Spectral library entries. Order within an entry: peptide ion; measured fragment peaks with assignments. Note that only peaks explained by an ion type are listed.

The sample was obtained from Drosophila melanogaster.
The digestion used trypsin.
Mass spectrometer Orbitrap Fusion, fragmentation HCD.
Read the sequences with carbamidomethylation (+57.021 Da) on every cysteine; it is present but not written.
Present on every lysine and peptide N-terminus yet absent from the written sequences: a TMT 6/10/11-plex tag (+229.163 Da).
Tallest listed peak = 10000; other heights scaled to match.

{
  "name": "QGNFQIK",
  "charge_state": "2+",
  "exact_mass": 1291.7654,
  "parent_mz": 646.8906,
  "mz": [120.081, 230.170, 330.233, 358.228, 376.275, 415.249, 489.358, 501.297, 529.293, 617.417, 638.376, 676.361, 764.485, 776.426, 804.420, 917.502, 935.552],
  "intensity": [2147, 10000, 1639, 2211, 5480, 837, 1475, 598, 1397, 1391, 2055, 1449, 1229, 955, 3424, 1354, 2282],
  "ann": ["imm(F)", "cleaved tag", "a1", "b1", "y1", "b2", "y2", "a3", "b3", "y3", "precursor-NH3(2+)", "b4", "y4", "a5", "b5", "b6", "y6"]
}
Estimated confidence: 99%

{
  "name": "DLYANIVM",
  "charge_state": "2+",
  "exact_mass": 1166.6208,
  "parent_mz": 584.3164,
  "mz": [136.076, 150.058, 186.087, 230.169, 249.126, 345.197, 430.286, 458.281, 593.349, 621.344, 664.388, 692.381, 778.428, 806.424, 891.512, 919.506],
  "intensity": [1168, 981, 500, 1230, 610, 1237, 786, 2408, 834, 5361, 623, 5469, 2542, 10000, 445, 484],
  "ann": ["imm(Y)", "y1", "int(AN)", "cleaved tag", "y2", "b1", "a2", "b2", "a3", "b3", "a4", "b4", "a5", "b5", "a6", "b6"]
}
Estimated confidence: 99%